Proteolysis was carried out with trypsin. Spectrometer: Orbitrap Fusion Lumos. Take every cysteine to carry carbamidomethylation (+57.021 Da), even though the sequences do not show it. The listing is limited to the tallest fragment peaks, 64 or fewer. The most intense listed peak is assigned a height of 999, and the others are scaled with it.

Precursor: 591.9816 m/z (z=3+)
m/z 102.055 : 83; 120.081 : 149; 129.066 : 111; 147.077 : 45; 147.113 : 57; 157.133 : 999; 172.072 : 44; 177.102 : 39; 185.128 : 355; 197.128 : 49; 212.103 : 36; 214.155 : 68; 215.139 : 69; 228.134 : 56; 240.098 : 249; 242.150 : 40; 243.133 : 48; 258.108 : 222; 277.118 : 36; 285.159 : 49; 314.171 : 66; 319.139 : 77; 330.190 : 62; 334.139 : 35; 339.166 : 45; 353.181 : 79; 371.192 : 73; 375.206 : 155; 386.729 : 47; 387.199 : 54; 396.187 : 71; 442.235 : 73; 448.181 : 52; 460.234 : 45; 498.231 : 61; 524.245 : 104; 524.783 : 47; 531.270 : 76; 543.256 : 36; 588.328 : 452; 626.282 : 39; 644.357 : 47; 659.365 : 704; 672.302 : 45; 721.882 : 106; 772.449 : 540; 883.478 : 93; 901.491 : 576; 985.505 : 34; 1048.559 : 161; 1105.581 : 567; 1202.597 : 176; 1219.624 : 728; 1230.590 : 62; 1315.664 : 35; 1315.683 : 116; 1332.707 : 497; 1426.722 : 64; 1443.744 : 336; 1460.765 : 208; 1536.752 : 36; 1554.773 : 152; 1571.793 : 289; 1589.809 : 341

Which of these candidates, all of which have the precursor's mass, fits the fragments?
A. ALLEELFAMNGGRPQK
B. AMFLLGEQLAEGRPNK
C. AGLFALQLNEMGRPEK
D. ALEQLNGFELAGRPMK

D, ALEQLNGFELAGRPMK. b and y ions matched to peaks: 3 for A, 1 for B, 3 for C and 16 for D.

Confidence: 99%
Labelled peaks:
m/z 102.055: E immonium
m/z 120.081: F immonium
m/z 129.066: AG internal
m/z 147.113: y1
m/z 157.133: a2
m/z 172.072: NG internal
m/z 185.128: b2
m/z 214.155: QL-CO internal
m/z 215.139: LE-CO internal
m/z 228.134: LN internal
m/z 240.098: EQ-H2O internal
m/z 242.150: QL internal
m/z 243.133: LE internal
m/z 258.108: EQ internal
m/z 277.118: FE internal
m/z 314.171: b3
m/z 319.139: NGF internal
m/z 334.139: GFE internal
m/z 353.181: LEQ-H2O internal
m/z 371.192: LEQ internal
m/z 375.206: y3
m/z 386.729: y7 2+
m/z 448.181: NGFE internal
m/z 524.783: y9 2+
m/z 588.328: y5
m/z 659.365: y6
m/z 721.882: y13-H2O 2+
m/z 772.449: y7
m/z 883.478: y8-H2O
m/z 901.491: y8
m/z 1048.559: y9
m/z 1105.581: y10
m/z 1202.597: y11-NH3
m/z 1219.624: y11
m/z 1315.683: y12-NH3
m/z 1332.707: y12
m/z 1443.744: y13-NH3
m/z 1460.765: y13
m/z 1571.793: y14-H2O
m/z 1589.809: y14